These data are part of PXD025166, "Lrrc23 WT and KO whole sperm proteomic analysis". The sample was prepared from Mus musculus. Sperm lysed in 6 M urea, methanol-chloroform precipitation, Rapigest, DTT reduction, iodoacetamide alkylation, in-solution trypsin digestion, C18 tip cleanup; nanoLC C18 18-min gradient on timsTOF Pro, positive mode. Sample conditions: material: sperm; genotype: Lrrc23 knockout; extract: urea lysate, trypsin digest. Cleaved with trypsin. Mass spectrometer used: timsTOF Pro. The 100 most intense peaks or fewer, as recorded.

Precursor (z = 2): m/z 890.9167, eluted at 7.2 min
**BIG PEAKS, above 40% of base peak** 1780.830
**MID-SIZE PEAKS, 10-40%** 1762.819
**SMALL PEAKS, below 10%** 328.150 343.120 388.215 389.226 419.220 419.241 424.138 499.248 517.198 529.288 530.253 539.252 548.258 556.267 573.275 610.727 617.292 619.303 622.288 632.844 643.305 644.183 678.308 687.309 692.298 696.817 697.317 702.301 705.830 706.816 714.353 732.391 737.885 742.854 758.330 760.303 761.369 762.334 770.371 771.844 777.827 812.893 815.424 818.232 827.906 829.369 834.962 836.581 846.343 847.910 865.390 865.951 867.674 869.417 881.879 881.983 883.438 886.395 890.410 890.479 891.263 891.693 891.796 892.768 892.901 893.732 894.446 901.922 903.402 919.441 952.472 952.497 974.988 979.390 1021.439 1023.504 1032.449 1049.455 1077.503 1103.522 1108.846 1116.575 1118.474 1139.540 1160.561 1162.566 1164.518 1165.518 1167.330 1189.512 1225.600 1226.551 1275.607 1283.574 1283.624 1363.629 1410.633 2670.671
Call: AGLEQGSDAGYLAE[+57.0215]SQK
Confidence in the match: 45%
Not ruled out: AGLEQGSDAGYLAESQK[+57.0215], 20%
Ion assignments for the leading candidate:
1780.83 precursor
952.47 y8
539.25 b6-NH3
499.25 b5
619.30 y5
732.39 y6
643.31 b7
829.37 b9
1410.63 y13
886.40 b10
530.25 y4-H2O
556.27 b6
758.33 b8
548.26 y4
697.32 y13-NH3 2+
1049.46 b11
705.83 y13 2+
1023.50 y9
696.82 y13-H2O 2+